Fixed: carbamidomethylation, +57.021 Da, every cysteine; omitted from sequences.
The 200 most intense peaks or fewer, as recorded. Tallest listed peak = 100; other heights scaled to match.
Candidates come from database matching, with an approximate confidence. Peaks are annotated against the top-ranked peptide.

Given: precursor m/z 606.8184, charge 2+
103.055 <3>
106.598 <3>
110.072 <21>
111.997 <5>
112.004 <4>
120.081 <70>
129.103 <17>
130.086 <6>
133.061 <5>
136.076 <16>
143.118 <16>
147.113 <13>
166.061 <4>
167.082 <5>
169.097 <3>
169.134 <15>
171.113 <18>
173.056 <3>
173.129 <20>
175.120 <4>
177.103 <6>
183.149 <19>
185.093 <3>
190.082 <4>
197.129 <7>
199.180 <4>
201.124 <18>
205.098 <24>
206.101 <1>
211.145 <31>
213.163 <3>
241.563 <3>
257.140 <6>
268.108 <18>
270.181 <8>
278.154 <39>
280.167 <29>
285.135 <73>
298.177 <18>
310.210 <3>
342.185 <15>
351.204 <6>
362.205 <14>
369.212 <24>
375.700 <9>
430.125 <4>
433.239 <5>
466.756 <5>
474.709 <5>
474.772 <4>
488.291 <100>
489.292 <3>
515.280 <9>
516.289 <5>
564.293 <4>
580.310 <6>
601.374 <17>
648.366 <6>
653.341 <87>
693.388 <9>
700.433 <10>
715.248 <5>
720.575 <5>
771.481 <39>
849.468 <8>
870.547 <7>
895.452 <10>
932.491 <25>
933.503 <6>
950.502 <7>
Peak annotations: {"147.113": "y1", "362.205": "y3", "433.239": "y4", "580.310": "y5", "693.388": "y6", "895.452": "y8", "205.098": "b2", "129.103": "y1-H2O", "130.086": "y1-NH3", "177.103": "a2", "120.081": "imm(F)", "206.101": "b2 isotope"}
Call: FGLSDLFASQK
P(correct): 0.99
Cleavages seen: 7 of 10
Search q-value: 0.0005
Protein match: Single-stranded-DNA-specific exonuclease RecJ (recJ, S5ZNS4)
Observed mass: 1211.622 Da
Order not shown by the fragments: F1-G2, S4-D5, S9-Q10

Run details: Comparative genomics of bovine digital dermatitis treponemes, human treponemes and a bovine gastrointestinal treponeme, supported by shotgun proteomics of the sequenced strains grown in routine culture. Proteomes were used to confirm expression of genes unique to bovine strains, such as the phosphate utilisation cluster and the mannuronic acid sugar pathway. Sample details: organism: Treponema pedis; material: cell pellet. Protein cleavage by trypsin. The experiment used Q Exactive as its mass spectrometer.